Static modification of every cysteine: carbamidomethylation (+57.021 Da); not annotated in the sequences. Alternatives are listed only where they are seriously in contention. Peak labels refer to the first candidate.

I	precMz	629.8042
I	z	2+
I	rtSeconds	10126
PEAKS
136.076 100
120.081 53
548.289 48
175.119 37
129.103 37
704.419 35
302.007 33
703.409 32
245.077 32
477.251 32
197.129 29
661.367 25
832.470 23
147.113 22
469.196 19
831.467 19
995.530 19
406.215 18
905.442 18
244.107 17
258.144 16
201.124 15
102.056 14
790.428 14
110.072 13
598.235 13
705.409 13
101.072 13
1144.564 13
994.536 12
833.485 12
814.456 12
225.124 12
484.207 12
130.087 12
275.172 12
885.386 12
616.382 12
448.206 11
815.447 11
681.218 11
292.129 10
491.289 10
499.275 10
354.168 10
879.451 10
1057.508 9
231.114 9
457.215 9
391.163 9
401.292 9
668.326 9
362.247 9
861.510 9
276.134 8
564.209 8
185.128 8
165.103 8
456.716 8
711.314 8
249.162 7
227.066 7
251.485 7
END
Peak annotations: 147.11 (y1 +K), 275.17 (y2 +Q), 406.22 (y3 +M), 477.25 (y4 +A), 548.29 (y5 +A), 661.37 (y6 +L), 790.43 (y7 +E), 905.44 (y8 +D), 225.12 (b2 +[Gln->pyro-Glu]-QL), 354.17 (b3 +E), 469.20 (b4 +D), 598.24 (b5 +E), 711.31 (b6 +L), 129.10 (y1-H2O), 130.09 (y1-NH3), 258.14 (y2-NH3), 197.13 (a2), 101.07 (immonium Q), 102.06 (immonium E)
Potential peptides:
1. [Gln->pyro-Glu]-QLEDELAAMQK (very strong)
Mods: cyclisation to pyroglutamate on the N-terminus
Elemental formula: C53H87N13O20S
Calculated mass: 1257.5911 Da
Error: +2.2 ppm
Explained intensity: 34%
Cleavages seen: 9 of 10
From protein: Tropomyosin alpha-3 chain (TPM3, P06753)
Protein positions: 39-49
Species: Homo sapiens

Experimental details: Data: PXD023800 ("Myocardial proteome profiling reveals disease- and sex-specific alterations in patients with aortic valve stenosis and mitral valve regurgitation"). organism=Homo sapiens. Sample conditions: run type: pooled QC; method: Q Exactive HF-X, label-free data-dependent acquisition, unfractionated. Digestion protease: trypsin. For these spectra the fragmentation method was HCD.